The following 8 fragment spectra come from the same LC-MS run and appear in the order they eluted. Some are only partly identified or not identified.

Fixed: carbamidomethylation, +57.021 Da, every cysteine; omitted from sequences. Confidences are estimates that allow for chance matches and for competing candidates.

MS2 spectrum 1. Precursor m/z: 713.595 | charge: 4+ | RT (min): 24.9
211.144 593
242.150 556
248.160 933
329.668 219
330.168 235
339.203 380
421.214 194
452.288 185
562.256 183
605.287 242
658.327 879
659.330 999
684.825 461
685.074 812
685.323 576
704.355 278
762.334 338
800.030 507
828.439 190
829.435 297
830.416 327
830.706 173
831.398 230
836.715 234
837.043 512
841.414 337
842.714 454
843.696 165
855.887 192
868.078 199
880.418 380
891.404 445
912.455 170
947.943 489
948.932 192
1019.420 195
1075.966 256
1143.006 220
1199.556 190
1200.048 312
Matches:
1. LPLQIDDASRPETDEEQAHVNQDTK selected as M+2, good, 90%
Peak assignments: 211.144 b2, 242.150 LQ internal, 248.160 y2, 339.203 PLQ internal, 421.214 y7^2+, 452.288 b4, 605.287 y5, 659.330 b12-H2O^2+, 684.825 y24^4+, 685.074 y24^4+ M+1, 685.323 y24^4+ M+2, 704.355 y6, 762.334 y20^3+, 800.030 y21^3+, 841.414 y7, 842.714 y22^3+, 868.078 b23^3+, 880.418 y23^3+, 912.455 y8, 948.932 y16^2+, 1143.006 y20^2+, 1199.556 y21^2+, 1200.048 y21^2+ M+1

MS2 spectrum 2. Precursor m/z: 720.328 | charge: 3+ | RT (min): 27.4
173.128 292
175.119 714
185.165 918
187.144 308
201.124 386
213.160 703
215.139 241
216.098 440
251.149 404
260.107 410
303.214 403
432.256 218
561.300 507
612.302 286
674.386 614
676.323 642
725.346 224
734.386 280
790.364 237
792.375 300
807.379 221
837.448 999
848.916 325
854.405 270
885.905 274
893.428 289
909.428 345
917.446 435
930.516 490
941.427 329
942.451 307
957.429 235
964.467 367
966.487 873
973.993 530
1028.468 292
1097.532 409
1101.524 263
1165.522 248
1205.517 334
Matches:
1. VCQSAYGNLHASM(ox)LCAGFR selected as M+1, good, 90%
Peak assignments: 175.119 y1, 260.107 b2, 725.346 y13^2+, 885.905 y16^2+, 893.428 y8-CH4SO, 941.427 y17-NH3^2+, 957.429 y8, 964.467 y9-CH4SO, 1028.468 y9, 1101.524 y10-CH4SO, 1165.522 y10

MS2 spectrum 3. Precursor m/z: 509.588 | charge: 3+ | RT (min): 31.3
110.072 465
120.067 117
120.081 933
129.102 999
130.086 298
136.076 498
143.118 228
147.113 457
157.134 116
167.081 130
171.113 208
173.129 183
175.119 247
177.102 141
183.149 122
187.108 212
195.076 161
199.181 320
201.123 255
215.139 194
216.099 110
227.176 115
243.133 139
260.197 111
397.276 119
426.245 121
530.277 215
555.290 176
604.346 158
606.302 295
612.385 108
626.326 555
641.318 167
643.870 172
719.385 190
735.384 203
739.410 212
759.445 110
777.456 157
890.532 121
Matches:
1. NTDVEDLLAEAHAK selected as M+1, good, 90%
Peak assignments: 110.072 H immonium, 129.102 y1-H2O, 130.086 y1-NH3, 147.113 y1, 201.123 y2-NH3, 216.099 b2, 426.245 y4, 555.290 y5, 626.326 y6, 739.410 y7

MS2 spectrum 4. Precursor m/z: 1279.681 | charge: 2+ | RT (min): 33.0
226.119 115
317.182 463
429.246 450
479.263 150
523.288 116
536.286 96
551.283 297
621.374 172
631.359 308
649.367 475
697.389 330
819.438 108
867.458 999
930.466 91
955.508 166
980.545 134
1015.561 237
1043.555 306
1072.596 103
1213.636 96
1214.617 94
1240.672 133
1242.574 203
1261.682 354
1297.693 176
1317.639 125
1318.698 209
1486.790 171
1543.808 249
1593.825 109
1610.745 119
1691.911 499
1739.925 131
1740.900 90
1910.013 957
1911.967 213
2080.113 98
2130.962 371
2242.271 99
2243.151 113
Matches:
1. GPAGPVGLP(ox)GPVGPAGP(ox)PALP(ox)GPP(ox)GIP(ox)GK, speculative, 20%
2. GPAGPVGLP(ox)GPVGPAGPP(ox)ALP(ox)GPP(ox)GIP(ox)GK, speculative, 20%
Localization is not certain.
Peak assignments (top candidate): 226.119 b3, 317.182 y3, 479.263 b6, 536.286 b7, 551.283 P(ox)GPP(ox)GI internal, 621.374 a8, 631.359 b8-H2O, 649.367 b8, 697.389 y7, 819.438 b10, 867.458 y9, 955.508 y21^2+, 980.545 y10, 1015.561 b12, 1240.672 b15, 1261.682 y13, 1297.693 b16, 1318.698 y14, 1486.790 y16, 1543.808 y17, 1691.911 b20, 1739.925 y19, 1910.013 y21, 2080.113 y23

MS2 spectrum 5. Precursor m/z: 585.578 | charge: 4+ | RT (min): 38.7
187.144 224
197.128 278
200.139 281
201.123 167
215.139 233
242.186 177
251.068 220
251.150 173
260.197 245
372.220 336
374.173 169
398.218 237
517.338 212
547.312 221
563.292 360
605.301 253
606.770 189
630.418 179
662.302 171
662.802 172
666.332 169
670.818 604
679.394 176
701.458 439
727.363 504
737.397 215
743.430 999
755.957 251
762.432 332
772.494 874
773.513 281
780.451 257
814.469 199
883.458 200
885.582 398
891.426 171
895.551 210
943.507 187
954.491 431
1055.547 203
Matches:
1. KPAEHPKYEEMIIAAIKELK selected as M+1, firm, 99%
Peak assignments: 242.186 y2-H2O, 260.197 y2, 372.220 y3-NH3, 374.173 EMI internal, 517.338 y4, 563.292 b5, 605.301 b10^2+, 630.418 y5, 662.302 b11-NH3^2+, 662.802 b11-NH3^2+ M+1, 670.818 b11^2+, 701.458 y6, 727.363 b12^2+, 737.397 y19^3+, 772.494 y7, 885.582 y8

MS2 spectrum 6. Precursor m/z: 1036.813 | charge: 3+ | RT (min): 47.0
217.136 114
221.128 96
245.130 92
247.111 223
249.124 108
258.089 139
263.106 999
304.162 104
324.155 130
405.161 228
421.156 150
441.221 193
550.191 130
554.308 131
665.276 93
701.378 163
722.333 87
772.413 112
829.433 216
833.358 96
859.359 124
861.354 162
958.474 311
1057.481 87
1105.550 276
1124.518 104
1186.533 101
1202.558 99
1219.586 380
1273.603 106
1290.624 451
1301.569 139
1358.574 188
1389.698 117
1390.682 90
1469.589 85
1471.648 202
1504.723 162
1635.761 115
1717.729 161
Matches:
1. FTVDCTHPVEDGIMDVANFEQFLHER selected as M+2, firm, 99%
Peak assignments: 217.136 IM-CO internal, 221.128 a2, 245.130 IM internal, 249.124 b2, 304.162 y2, 441.221 y3, 554.308 y4, 701.378 y5, 829.433 y6, 833.358 a7, 859.359 b15^2+, 861.354 b7, 958.474 y7, 1057.481 b9, 1105.550 y8, 1186.533 b10, 1202.558 y9-NH3, 1219.586 y9, 1273.603 y10-NH3, 1290.624 y10, 1358.574 b12, 1389.698 y11, 1471.648 b13, 1504.723 y12, 1635.761 y13, 1717.729 b15

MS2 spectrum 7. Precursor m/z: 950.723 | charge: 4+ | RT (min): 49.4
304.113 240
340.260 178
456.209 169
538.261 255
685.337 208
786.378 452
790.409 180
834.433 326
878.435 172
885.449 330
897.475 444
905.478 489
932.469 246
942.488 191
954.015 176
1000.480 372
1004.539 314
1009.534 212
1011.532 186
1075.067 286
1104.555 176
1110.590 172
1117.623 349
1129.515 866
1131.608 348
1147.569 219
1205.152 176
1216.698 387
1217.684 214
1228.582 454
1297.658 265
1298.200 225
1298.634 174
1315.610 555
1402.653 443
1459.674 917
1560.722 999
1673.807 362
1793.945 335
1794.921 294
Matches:
1. NFNTNAGEGPAMGQFLNQLPEDHVVLVATQELTSR selected as M+2, fair, 80%
Peak assignments: 834.433 y7, 897.475 y16^2+, 905.478 y8, 954.015 y17^2+, 1004.539 y9, 1009.534 y18-NH3^2+, 1075.067 y19^2+, 1117.623 y10, 1131.608 y20^2+, 1205.152 y21^2+, 1216.698 y11, 1793.945 y16

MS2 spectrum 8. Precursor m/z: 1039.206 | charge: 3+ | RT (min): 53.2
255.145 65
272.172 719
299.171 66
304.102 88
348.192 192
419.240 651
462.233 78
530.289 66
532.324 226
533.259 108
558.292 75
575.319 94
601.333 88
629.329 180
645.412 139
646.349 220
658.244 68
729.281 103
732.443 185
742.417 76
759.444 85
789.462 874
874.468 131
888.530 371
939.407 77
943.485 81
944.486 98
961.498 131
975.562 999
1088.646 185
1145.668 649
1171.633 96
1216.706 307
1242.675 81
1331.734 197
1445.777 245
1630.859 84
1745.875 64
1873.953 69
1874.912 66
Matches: none found

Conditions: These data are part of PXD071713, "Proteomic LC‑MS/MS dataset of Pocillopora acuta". Species sampled: Pocillopora acuta. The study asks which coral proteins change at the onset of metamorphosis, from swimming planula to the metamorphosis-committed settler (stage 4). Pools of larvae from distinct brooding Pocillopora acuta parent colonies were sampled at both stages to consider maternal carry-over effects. Pools of 10 larvae extracted with TFA and neutralised with Tris, reduced (TCEP), alkylated (chloroacetamide), trypsin-digested and C18-desalted. NanoLC on CSH C18 with a 45 min gradient, Q Exactive HF, positive ESI, Top20 DDA. Sample details: material: whole larvae (pool of 10); time: planula larva. Digestion of the proteins employed trypsin. Recorded with HCD fragmentation (instrument: Q Exactive HF).